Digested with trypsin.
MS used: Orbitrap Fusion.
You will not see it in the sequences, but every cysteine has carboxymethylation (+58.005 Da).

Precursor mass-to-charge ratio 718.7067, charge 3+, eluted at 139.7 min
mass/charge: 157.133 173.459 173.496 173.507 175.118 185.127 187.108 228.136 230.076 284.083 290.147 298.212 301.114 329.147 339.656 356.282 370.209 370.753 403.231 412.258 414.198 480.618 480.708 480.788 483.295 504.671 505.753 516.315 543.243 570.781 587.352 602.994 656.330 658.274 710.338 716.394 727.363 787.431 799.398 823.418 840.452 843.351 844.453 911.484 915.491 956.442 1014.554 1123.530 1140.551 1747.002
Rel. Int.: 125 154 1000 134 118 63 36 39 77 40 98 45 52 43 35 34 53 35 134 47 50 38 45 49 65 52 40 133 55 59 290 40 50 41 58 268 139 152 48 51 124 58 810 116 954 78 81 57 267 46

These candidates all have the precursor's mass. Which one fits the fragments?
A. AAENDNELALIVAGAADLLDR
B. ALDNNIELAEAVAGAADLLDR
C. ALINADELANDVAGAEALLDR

The answer is C. Matching b and y ions: 4 for A, 6 for B and 18 for C.

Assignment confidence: 99%
Fragment ions: 175.118 is y1, 290.147 is y2, 403.231 is y3, 516.315 is y4, 587.352 is y5, 716.394 is y6, 787.431 is y7, 844.453 is y8, 915.491 is y9, 1014.554 is y10, 185.127 is b2, 298.212 is b3, 412.258 is b4, 483.295 is b5, 727.363 is b7, 840.452 is b8, 911.484 is b9, 1140.551 is b11, 710.338 is b7-NH3, 823.418 is b8-NH3, 1123.530 is b11-NH3, 157.133 is a2, 228.136 is int IN, 230.076 is int ND, 301.114 is int NAD, 329.147 is int NDV, 414.198 is int INAD